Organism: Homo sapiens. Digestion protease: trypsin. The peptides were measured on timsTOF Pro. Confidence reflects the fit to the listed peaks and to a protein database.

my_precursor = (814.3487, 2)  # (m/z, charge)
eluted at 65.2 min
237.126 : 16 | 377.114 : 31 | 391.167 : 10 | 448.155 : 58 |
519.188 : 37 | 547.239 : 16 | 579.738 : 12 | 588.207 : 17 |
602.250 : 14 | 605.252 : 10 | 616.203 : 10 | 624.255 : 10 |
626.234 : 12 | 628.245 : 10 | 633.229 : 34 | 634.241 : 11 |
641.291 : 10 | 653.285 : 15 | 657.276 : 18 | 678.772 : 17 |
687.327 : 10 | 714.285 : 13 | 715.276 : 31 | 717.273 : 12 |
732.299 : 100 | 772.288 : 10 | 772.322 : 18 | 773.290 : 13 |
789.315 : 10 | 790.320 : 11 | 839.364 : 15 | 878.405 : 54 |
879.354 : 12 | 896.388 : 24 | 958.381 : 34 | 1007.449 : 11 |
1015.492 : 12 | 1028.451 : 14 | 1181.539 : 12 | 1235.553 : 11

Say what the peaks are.
732.299: b7
448.155: b4
519.188: b5
958.381: b9-NH3
633.229: b6
715.276: b7-NH3
377.114: b3
896.388: y8
237.126: y2
839.364: y7
653.285: y6
714.285: b7-H2O
879.354: y8-NH3
772.288: b8-NH3
616.203: b6-NH3
789.315: b8

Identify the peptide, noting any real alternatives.
DM(+15.99)NAANVGWNNSTFA [0.99]

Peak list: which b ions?
b3, b4, b5, b6, b7 and b8.

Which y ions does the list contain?
y2, y6, y7 and y8.

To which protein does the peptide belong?
Macrophage migration inhibitory factor (MIF, P14174), residues 101 to 115.

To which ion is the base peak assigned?
That's b7 at m/z 732.299, in other words the first 7 residues (DMNAANV), charge 1+.